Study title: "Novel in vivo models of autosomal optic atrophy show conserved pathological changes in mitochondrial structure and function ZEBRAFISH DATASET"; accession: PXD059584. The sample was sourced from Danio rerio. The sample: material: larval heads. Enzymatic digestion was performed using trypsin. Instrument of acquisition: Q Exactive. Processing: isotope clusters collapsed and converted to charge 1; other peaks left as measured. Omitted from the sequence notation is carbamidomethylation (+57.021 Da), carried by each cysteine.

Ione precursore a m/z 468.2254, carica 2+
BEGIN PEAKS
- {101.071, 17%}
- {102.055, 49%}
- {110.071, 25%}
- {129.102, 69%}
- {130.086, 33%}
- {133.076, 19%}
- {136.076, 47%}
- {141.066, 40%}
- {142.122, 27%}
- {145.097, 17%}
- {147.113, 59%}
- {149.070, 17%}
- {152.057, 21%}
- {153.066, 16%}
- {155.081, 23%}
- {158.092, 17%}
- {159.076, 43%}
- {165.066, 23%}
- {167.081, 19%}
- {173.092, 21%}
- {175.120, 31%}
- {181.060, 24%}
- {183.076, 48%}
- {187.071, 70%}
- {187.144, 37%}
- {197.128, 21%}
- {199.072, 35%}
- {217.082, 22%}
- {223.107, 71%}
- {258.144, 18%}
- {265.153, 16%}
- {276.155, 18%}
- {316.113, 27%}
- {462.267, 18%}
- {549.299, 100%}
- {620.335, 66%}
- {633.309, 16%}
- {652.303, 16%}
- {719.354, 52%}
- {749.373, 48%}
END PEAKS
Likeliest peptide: ADEASSSLR - 99%
Mods: none
Molecular formula: C36H62N12O17
Monoisotopic mass: 934.4356 Da
Explained intensity: 35%
Cleavages seen: 5 of 8
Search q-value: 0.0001
Measured neutral mass: 934.436 Da
Marked peaks: y1 = 175.120; y4 = 462.267; y5 = 549.299; y6 = 620.335; y7 = 749.373; b2 = 187.071; b3 = 316.113; y1-NH3 = 158.092; a2 = 159.076; E immonium = 102.055